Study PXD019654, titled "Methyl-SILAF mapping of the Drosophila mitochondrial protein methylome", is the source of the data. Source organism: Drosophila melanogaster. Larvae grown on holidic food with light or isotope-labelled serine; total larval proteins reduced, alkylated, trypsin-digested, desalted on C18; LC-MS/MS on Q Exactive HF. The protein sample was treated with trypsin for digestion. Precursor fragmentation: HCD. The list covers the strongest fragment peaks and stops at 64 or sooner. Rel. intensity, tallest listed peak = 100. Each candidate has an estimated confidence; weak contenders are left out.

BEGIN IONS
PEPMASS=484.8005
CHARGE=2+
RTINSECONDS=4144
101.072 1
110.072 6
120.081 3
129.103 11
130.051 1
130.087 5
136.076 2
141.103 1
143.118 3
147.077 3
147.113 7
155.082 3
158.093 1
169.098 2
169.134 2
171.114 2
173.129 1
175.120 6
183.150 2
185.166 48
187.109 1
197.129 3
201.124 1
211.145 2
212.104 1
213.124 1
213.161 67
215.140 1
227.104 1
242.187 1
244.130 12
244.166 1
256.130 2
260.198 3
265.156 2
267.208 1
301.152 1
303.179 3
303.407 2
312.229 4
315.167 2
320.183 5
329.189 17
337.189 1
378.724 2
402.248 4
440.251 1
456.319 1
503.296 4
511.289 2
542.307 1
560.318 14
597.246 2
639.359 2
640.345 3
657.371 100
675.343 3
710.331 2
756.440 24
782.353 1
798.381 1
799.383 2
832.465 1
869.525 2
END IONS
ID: VIVPGTVGAR, probability 99%
Mods: none
Monoisotopic mass: 967.5815 Da
Mass error: +5.1 ppm
Matched intensity: 76%
Peak assignments: y7 (657.37), b2 (213.16), a2 (185.17), y8 (756.44), y7^2 (329.19), y6 (560.32), y1 (175.12), y7-H2O^2 (320.18), y4 (402.25), y5 (503.30), b3 (312.23), y7-NH3 (640.35), y3 (303.18), int(PG) (155.08), int(VP) (197.13), y8^2 (378.72), int(PGT) (256.13), y7-H2O (639.36), int(GTVG) (315.17), int(VP-CO) (169.13), y9 (869.53), y1-NH3 (158.09), int(TV) (201.12), int(TV-CO) (173.13), y6-H2O (542.31)